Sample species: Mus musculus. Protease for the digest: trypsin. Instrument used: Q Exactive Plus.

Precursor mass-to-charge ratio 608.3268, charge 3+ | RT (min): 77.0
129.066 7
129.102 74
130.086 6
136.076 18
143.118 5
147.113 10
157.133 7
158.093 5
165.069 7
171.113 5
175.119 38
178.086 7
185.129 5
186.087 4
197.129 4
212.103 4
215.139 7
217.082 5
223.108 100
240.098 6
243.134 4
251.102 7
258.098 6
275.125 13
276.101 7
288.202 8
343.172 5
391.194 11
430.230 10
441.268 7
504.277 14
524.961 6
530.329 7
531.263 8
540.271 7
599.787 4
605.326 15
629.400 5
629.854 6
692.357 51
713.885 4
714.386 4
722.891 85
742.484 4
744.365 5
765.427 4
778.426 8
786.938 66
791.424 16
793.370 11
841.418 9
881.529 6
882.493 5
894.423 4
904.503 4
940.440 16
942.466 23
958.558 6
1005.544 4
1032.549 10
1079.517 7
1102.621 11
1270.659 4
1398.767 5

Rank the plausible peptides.
SYKGERPTLVSTLTDR - 0.99

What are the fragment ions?
223.108 -> a2, 722.891 -> y13++, 786.938 -> y14++, 692.357 -> y6, 175.119 -> y1, 136.076 -> Imm-Y, 791.424 -> y7, 605.326 -> y5, 504.277 -> y4, 391.194 -> y3, 1102.621 -> y10, 1032.549 -> b9, 778.426 -> y14-NH3++, 215.139 -> int(TL), 251.102 -> b2, 524.961 -> y14+++, 629.854 -> y11++, 217.082 -> int(TD), 158.093 -> y1-NH3, 343.172 -> int(GER), 197.129 -> int(TL-H2O), 904.503 -> y8, 713.885 -> y13-H2O++, 714.386 -> y13-H2O++ 13C